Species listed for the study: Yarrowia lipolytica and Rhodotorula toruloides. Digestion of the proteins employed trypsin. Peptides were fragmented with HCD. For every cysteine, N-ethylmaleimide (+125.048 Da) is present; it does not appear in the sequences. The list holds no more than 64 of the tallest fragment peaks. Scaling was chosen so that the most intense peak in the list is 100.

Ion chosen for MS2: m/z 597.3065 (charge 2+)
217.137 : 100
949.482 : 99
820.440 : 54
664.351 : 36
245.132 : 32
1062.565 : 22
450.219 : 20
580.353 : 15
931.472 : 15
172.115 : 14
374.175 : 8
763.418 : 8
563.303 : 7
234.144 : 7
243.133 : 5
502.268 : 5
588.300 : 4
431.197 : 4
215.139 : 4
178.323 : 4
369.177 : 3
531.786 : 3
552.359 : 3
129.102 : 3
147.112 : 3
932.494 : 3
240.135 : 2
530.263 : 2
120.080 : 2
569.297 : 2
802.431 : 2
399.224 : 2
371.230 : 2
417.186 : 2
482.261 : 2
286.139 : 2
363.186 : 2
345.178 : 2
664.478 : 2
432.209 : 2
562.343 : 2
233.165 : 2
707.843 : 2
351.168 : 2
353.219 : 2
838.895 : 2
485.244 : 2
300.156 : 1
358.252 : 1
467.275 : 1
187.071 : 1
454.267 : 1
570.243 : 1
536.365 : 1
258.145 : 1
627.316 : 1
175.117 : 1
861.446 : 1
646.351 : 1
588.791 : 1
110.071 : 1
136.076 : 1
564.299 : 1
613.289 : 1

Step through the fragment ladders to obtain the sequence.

Charge 2+ and m/z 597.3065 put the neutral mass of the precursor at 1192.598 Da.

For the y series, read from the C-terminus and start from water plus a proton (19.018):
y1 147.112: +128.094 = K
y2 234.144: +87.032 = S
y3 363.186: +129.042 = E
y4 450.219: +87.033 = S
y5 563.303: +113.084 = L/I
y6 664.351: +101.048 = T
y7 763.418: +99.067 = V
y8 820.440: +57.022 = G
y9 949.482: +129.042 = E
y10 1062.565: +113.083 = L/I
MH+ exceeds the last y ion by 131.04, corresponding to M

The b series goes from the N-terminus, and its starting value is a proton (1.007):
b2 245.132: +244.125 = a gap that could be F + P, or L/I + M
b3 374.175: +129.043 = E
b4 431.197: +57.022 = G
b5 530.263: +99.066 = V

The peptide assignment is MLEGVTISESK, for which the calculated mass is 1192.601 Da. The steps do not tell L from I, so the letters chosen there are not shown by the ladders.

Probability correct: 0.99
Fragment assignments: 147.112 -> y1 | 234.144 -> y2 | 363.186 -> y3 | 450.219 -> y4 | 563.303 -> y5 | 664.351 -> y6 | 763.418 -> y7 | 820.440 -> y8 | 949.482 -> y9 | 1062.565 -> y10 | 531.786 -> y10^2 | 245.132 -> b2 | 374.175 -> b3 | 431.197 -> b4 | 530.263 -> b5 | 129.102 -> y1-H2O | 345.178 -> y3-H2O | 432.209 -> y4-H2O | 802.431 -> y8-H2O | 931.472 -> y9-H2O | 217.137 -> a2 | 502.268 -> a5 | 588.300 -> p-H2O^2 | 588.791 -> p-NH3^2 | 187.071 -> internal EG | 215.139 -> internal TI | 240.135 -> internal GVT-H2O | 243.133 -> internal LE | 258.145 -> internal GVT | 286.139 -> internal EGV | 300.156 -> internal LEG | 371.230 -> internal GVTI | 399.224 -> internal LEGV